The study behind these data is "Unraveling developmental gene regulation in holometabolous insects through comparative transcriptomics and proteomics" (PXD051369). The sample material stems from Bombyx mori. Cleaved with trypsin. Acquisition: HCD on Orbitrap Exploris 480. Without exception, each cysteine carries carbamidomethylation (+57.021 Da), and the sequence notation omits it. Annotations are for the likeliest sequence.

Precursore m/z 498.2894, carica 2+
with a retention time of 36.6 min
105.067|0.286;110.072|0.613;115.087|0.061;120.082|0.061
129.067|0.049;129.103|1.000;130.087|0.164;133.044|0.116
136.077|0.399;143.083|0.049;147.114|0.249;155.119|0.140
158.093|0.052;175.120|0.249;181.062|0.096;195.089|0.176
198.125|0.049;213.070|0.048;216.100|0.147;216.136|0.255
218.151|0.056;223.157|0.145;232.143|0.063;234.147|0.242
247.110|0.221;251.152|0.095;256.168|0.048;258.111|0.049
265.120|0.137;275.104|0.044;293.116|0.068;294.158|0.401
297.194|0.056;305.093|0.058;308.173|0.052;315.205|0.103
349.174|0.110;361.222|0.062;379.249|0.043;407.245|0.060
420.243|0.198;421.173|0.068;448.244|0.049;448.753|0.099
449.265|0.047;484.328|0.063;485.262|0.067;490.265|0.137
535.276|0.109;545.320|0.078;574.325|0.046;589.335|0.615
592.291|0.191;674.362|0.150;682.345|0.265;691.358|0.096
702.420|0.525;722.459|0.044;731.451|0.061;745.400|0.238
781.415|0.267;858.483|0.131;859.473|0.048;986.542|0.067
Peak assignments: 175.120 -> y1, 361.222 -> y3, 490.265 -> y4, 589.335 -> y5, 702.420 -> y6, 420.243 -> y7++, 448.753 -> y8++, 294.158 -> b3, 407.245 -> b4, 158.093 -> y1-NH3, 129.103 -> a2, 379.249 -> a4, 308.173 -> int(GHI), 110.072 -> imm(H)
Best hit: VGHIVEVSR
Confidence: near certain, 99%
PTMs: none
Molecular formula: C43H74N14O13
Monoisotopic mass: 994.5560 Da
Precursor mass error: +8.3 ppm
Intensity explained: 41%
Residues the ladder does not order: V7-S8
Looks chimeric with: SKVFSVDSK/2 at m/z 498.77, with 147.114 -> y1, 216.136 -> b2, 234.147 -> y2, 315.205 -> b3, 349.174 -> y3, 448.244 -> y4, 535.276 -> y5, 682.345 -> y6, 781.415 -> y7